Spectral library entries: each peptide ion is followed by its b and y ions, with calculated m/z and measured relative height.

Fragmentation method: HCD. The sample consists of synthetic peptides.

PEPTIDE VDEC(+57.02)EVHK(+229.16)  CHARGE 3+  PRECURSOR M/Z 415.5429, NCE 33
BEGIN PEAKS
[215.103,110] b2
[257.171,420] y2++
[306.705,170] y3++
[371.226,60] y4++
[376.276,719] y1
[451.242,200] y5++
[513.335,999] y2
[515.763,230] y6++
[573.277,749] y7++
[612.403,250] y3
[741.446,110] y4
END PEAKS

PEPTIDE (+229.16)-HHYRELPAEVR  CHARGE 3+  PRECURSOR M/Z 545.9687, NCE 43
BEGIN PEAKS
[175.119,999] y1
[252.648,70] b2++
[274.187,509] y2
[367.229,290] b1
[403.230,30] y3
[412.230,30] b4++
[474.267,70] y4
[476.751,100] b5++
[504.288,160] b2
[533.293,80] b6++
[571.320,190] y5
[581.820,40] b7++
[617.338,60] b8++
[635.339,30] y10++
[667.351,40] b3
[684.404,80] y6
[813.446,80] y7
END PEAKS

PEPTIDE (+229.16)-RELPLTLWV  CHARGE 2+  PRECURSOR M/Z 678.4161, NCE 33
BEGIN PEAKS
[118.086,10] y1
[304.166,430] y2
[363.229,20] b4++
[386.271,30] b1
[419.771,40] b5++
[470.295,470] b6++
[515.314,50] b2
[526.837,999] b7++
[619.877,559] b8++
[628.398,100] b3
[728.434,30] y6
[838.535,70] b5
[939.582,220] b6
[1052.667,549] b7
END PEAKS

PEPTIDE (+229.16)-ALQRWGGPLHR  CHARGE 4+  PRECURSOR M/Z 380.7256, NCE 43
BEGIN PEAKS
[156.593,130] y2++
[175.119,999] y1
[261.661,30] y4++
[290.172,10] y5++
[301.207,420] b1
[312.178,709] y2
[349.729,400] b4++
[414.291,270] b2
[425.262,310] y3
[442.769,40] b5++
[471.280,310] b6++
[499.790,390] b7++
[522.315,40] y4
[542.350,130] b3
[548.317,10] b8++
[579.336,10] y5
[636.358,20] y6
[822.437,10] y7
END PEAKS

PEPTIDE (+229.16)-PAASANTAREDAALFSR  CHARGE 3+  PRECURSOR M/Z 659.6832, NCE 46
BEGIN PEAKS
[175.119,999] y1
[262.151,200] y2
[398.260,410] b2
[469.297,440] b3
[522.303,150] y4
[535.301,60] b9++
[556.329,460] b4
[568.296,30] y10++
[593.341,130] y5
[599.823,30] b10++
[627.366,400] b5
[657.336,589] b11++
[664.378,869] y6
[692.855,310] b12++
[728.373,210] b13++
[741.409,310] b6
[779.405,160] y7
[784.915,50] b14++
[842.457,60] b7
[908.447,150] y8
[913.494,50] b8
END PEAKS